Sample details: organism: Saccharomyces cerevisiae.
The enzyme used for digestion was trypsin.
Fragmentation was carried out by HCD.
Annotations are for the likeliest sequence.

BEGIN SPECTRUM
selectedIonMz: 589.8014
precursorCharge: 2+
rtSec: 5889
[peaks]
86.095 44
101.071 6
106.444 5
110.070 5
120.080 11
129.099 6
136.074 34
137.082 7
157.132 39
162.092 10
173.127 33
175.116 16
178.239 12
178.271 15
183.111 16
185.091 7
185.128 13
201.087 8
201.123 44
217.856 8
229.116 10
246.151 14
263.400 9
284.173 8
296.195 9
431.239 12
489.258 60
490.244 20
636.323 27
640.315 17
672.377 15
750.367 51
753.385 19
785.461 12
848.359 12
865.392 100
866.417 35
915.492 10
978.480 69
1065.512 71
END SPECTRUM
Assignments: 175.12 [y(1) +R], 246.15 [y(2) +A], 489.26 [y(4) +GW], 636.32 [y(5) +F], 750.37 [y(6) +N], 865.39 [y(7) +D], 978.48 [y(8) +L], 1065.51 [y(9) +S], 201.12 [b(2) +LS], 848.36 [y(7)-NH3], 183.11 [b(2)-H2O], 296.20 [b(3)-H2O], 173.13 [a(2)], 229.12 [int. LD], 86.10 [imm L/I], 120.08 [imm F]
Candidate peptides:
1) LSLDNFGWAR - 99%
Formula: C54H79N15O15; Bond coverage: 8 of 9; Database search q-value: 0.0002; Measured neutral mass: 1177.588 Da; Stretches of unproven order: G7-W8